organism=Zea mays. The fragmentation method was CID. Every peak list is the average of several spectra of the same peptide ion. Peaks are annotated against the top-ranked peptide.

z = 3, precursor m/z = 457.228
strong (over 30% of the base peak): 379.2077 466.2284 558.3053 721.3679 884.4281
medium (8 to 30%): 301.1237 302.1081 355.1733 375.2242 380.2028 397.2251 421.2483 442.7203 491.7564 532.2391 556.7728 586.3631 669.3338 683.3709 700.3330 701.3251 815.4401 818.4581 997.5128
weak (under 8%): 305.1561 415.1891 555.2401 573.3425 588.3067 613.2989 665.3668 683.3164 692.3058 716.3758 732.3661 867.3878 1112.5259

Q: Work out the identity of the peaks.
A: 421.2483 is y3 +VFR, 558.3053 is y4 +H, 721.3679 is y5 +Y, 884.4281 is y6 +Y, 442.7203 is y6^2+, 997.5128 is y7 +L, 1112.5259 is y8 +D, 556.7728 is y8^2+, 305.1561 is y2-17, 301.1237 is int(YH), 302.1081 is int(WD), 415.1891 is int(WDL), 555.2401 is int(DLYY)

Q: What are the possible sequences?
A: AWDLYYHVFR
Assignment confidence: 0.99
Alternatives: none close

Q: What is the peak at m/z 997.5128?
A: That peak, m/z 997.5128, is y7: the last 7 residues (LYYHVFR), charge 1+.

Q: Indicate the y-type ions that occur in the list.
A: y3, y4, y5, y6, y7 and y8.